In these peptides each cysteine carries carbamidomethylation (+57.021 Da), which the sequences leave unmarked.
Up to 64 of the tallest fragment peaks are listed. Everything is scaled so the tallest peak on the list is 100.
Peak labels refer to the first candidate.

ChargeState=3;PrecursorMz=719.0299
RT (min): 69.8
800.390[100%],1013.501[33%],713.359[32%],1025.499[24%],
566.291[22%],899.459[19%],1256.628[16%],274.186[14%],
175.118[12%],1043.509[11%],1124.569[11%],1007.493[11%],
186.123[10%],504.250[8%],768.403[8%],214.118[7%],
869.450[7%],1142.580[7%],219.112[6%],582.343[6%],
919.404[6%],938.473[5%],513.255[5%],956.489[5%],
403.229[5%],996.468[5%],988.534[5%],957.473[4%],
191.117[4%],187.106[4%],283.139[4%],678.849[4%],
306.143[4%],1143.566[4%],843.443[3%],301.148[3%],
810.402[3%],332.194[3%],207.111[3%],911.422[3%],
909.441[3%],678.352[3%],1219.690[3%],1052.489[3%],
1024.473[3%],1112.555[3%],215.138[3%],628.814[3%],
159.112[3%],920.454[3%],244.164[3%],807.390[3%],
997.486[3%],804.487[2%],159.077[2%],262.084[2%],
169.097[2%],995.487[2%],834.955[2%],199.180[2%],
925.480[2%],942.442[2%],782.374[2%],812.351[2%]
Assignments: 175.118 y1 | 274.186 y2 | 403.229 y3 | 566.291 y4 | 713.359 y5 | 800.390 y6 | 899.459 y7 | 1013.501 y8 | 219.112 b2 | 332.194 b3 | 582.343 b5 | 768.403 b7 | 869.450 b8 | 956.489 b9 | 1043.509 b10 | 1142.580 b11 | 1256.628 b12 | 628.814 b12^2 | 678.352 b13^2 | 782.374 y6-H2O | 995.487 y8-H2O | 996.468 y8-NH3 | 938.473 b9-H2O | 1025.499 b10-H2O | 513.255 b10-H2O^2 | 1124.569 b11-H2O | 191.117 a2 | 159.112 internal SV-CO | 169.097 internal SV-H2O | 186.123 internal VN-CO | 187.106 internal SV | 214.118 internal VN | 283.139 internal SVN-H2O | 301.148 internal SVN | 678.849 b13^2+i
Sequences that fit:
1. FAIIHGETSSVNVSFYEVR (very high)
Mods: none | Monoisotopic mass: 2154.0746 Da | Backbone bonds with an ion: 15 of 18 | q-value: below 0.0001

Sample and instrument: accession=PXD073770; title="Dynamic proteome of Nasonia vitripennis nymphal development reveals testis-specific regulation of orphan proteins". The biological material was derived from Nasonia vitripennis. Digestion of the proteins employed trypsin. Instrument: Q Exactive HF.